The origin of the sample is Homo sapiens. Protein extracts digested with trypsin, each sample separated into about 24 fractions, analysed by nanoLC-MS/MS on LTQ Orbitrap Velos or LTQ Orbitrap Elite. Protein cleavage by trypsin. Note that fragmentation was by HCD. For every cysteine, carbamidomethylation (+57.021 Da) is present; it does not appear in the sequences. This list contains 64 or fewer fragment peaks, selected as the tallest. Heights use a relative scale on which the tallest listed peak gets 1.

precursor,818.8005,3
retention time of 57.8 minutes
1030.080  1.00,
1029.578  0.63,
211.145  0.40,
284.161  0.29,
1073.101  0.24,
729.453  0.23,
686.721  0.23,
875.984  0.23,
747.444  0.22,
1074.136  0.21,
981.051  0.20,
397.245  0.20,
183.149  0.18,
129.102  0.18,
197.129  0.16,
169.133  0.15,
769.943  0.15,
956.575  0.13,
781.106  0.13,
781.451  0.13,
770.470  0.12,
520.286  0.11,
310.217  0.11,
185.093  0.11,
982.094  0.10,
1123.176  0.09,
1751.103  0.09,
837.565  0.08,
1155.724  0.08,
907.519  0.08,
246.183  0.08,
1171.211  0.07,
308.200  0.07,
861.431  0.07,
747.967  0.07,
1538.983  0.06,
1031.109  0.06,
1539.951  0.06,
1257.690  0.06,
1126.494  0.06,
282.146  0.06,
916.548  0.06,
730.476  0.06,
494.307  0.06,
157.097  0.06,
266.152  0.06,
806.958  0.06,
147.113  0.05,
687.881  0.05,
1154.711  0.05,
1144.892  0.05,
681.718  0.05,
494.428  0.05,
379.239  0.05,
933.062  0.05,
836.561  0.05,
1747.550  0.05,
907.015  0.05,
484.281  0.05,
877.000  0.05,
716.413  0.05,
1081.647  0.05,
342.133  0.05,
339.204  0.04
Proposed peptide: IPVSPPLPDPEDLKNLPSSVLVK (highly likely, 90%)
Modifications: none; Precursor error: +0.6 ppm; Share of listed intensity explained: 59%; Backbone bonds with an ion: 11 of 22; Taxon: Homo sapiens; Order not fixed by the main ion series: P6-L7, P8-D9, P10-K14, N15-L16, P17-L21
Ions assigned:
ion	m/z
y19++ isotope	1030.080
y19++	1029.578
b2	211.145
internal PVS	284.161
y20++	1073.101
y7	729.453
y16++	875.984
y18++	981.051
b4	397.245
a2	183.149
y1-H2O	129.102
y14++	769.943
y9	956.575
y22+++	781.106
b3	310.217
y2	246.183
internal PPL	308.200
internal SPP	282.146
b5	494.307
internal PVS-H2O	266.152
y1	147.113
b4-H2O	379.239
internal PSSVL	484.281
internal DPE	342.133